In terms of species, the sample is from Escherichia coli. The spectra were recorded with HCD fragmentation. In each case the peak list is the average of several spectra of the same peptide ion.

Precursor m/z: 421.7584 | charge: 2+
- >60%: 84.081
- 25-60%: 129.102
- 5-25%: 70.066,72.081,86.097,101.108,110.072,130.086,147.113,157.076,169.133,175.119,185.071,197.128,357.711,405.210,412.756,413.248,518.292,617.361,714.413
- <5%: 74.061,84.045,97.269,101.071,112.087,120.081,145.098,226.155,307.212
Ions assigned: 70.07 [imm. P]; 72.08 [imm. V]; 74.06 [imm. T]; 84.05 [imm. E-H2O]; 84.08 [imm. K-NH3]; 86.10 [imm. L/I]; 101.11 [a1]; 112.09 [imm. R-NH3]; 175.12 [y1]; 226.16 [b2]; 307.21 [b3-H2O]; 357.71 [y6++]; 405.21 [y3]; 412.76 [parent-H2O++]; 413.25 [parent-NH3++]; 518.29 [y4]; 617.36 [y5]; 714.41 [y6]
Match: KPVITER (99%)
Modified residues: none
Chemical formula: C37H67N11O11
Calculated mass: 841.5022 Da
Matched intensity: 67%
Protein: Succinylglutamate desuccinylase (astE, P76215)
Residues whose order the peaks leave open: T5-E6